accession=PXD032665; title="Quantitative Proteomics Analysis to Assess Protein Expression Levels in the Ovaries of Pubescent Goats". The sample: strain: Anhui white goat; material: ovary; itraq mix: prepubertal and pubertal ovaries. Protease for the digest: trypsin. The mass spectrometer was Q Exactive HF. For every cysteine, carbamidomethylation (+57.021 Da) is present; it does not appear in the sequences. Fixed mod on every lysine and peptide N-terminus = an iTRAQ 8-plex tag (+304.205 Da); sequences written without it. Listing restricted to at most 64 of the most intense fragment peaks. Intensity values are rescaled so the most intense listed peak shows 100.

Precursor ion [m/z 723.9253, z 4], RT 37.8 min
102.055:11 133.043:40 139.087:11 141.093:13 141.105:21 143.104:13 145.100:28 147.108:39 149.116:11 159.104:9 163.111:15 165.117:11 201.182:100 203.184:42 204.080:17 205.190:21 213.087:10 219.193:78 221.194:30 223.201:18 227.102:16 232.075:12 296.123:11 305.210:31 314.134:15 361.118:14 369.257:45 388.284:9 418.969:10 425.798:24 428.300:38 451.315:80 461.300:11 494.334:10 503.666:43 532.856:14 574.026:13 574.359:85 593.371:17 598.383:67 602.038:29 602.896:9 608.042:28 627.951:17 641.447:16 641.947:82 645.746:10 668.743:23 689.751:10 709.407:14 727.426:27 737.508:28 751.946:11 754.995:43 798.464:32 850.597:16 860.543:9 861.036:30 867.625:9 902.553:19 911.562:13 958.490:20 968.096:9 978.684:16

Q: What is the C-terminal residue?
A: K, that is, lysine.

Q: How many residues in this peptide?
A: Residues: 14.

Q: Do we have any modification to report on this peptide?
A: No modification to report.

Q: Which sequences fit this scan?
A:
* KLKPEPDTLCAEFK - 99%

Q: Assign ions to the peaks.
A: 574.359: b7+++, 641.947: b3++, 451.315: y1, 598.383: y2, 369.257: b1++, 503.666: b5+++, 754.995: b5++, 133.043: imm. C(cam), 428.300: b3+++, 798.464: y4, 305.210: cleaved tag, 861.036: b7++, 737.508: b1, 608.042: b8+++, 727.426: y3, 425.798: b2++, 958.490: y5, 902.553: b8-H2O++, 204.080: int(CA-CO), 227.102: int(PE), 850.597: b2, 314.134: int(PDT), 709.407: y3-H2O, 361.118: int(CAE), 911.562: b8++, 232.075: int(CA), 296.123: int(PDT-H2O), 102.055: imm. E, 213.087: int(PD), 968.096: b9++

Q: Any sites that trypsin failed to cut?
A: The missed-cleavage count is 1, with no cut after K1.

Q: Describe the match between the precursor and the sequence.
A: Expected m/z 723.9289; deviation -5.0 ppm.